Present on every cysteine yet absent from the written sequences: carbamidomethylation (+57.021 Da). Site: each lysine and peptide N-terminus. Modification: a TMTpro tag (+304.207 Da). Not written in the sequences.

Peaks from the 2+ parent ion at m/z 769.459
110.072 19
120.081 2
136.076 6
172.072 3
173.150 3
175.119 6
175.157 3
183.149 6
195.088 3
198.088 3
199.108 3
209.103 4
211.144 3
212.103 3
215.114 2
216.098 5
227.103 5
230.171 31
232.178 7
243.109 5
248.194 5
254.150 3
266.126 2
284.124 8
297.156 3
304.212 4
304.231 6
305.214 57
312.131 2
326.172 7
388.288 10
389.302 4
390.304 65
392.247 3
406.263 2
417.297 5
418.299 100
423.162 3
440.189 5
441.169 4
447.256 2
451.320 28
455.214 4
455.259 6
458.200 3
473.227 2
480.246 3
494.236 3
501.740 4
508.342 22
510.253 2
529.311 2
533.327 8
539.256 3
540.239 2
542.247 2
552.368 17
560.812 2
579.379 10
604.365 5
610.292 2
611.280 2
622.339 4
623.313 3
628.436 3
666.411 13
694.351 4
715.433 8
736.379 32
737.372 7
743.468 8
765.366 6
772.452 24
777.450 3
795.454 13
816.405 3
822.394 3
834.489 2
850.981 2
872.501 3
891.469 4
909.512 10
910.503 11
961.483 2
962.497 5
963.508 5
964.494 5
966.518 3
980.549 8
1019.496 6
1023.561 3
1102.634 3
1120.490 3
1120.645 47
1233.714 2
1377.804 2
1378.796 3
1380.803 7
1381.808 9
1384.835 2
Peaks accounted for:
451.320 → y1 +K
508.342 → y2 +G
579.379 → y3 +A
666.411 → y4 +S
795.454 → y5 +E
1023.561 → y7 +LD
560.812 → y8^2 +P
418.299 → b1 +I
628.436 → b3 +PL
743.468 → b4 +D
872.501 → b5 +E
777.450 → y5-H2O
390.304 → a1
198.088 → int SAG-H2O
216.098 → int SAG
326.172 → int PLD
455.214 → int PLDE
542.247 → int PLDES
305.214 → intact tag
Top candidate: IPLDESAGK
Match confidence: 0.99
Not ruled out: none close
Modifications: only the fixed ones
Formula: C56[13C]14H118N12[15N]4O21
Theoretical neutral mass: 1536.9009 Da
Share of listed intensity explained: 42%
Observed mass: 1536.903 Da
Order not fixed by the main ion series: none

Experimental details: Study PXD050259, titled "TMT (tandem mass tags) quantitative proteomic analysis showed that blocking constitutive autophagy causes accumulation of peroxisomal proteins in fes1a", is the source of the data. Sample source (organism): Arabidopsis thaliana. Experimental condition: material: seedlings; medium: MS solid medium. The enzyme used for digestion was trypsin. MS2 spectra: HCD, acquired on Q Exactive HF.